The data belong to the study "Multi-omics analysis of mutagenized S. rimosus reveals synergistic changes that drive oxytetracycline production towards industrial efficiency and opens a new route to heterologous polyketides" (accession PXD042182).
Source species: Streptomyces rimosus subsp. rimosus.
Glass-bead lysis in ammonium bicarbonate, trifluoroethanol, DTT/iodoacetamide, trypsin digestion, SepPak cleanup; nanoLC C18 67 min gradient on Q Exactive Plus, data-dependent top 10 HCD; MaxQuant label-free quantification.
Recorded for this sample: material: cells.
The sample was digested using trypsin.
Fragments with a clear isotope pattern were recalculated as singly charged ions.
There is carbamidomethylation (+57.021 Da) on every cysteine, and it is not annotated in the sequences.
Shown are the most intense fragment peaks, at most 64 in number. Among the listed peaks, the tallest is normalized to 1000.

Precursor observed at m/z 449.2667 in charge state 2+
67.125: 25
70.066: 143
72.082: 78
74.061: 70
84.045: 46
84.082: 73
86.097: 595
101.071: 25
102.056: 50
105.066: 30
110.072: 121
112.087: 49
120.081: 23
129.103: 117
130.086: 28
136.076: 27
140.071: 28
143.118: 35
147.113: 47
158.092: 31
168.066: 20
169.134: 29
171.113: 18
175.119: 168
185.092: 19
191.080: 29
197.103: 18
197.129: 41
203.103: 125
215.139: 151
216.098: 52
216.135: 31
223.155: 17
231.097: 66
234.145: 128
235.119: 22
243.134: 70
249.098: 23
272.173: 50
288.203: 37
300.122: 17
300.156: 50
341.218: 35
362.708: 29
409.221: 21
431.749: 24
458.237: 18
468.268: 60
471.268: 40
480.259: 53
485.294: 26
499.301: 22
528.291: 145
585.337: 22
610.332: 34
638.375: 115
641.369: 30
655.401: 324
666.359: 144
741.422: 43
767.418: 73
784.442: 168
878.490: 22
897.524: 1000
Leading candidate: IEGIGRPR
ID confidence: confident
Formula: C38H68N14O11
Precursor mass error: -0.4 ppm
Species: Streptomyces rimosus
Neutral mass: 896.519 Da
Assigned peaks:
70.066 Imm-P
84.045 Imm-E-H2O
86.097 Imm-L/I
102.056 Imm-E
112.087 Imm-R-NH3
158.092 y1-NH3
175.119 y1
215.139 a2
243.134 b2
272.173 y2
300.156 b3
468.268 y4-NH3
485.294 y4
638.375 y6-NH3
655.401 y6
767.418 y7-NH3
784.442 y7
897.524 precursor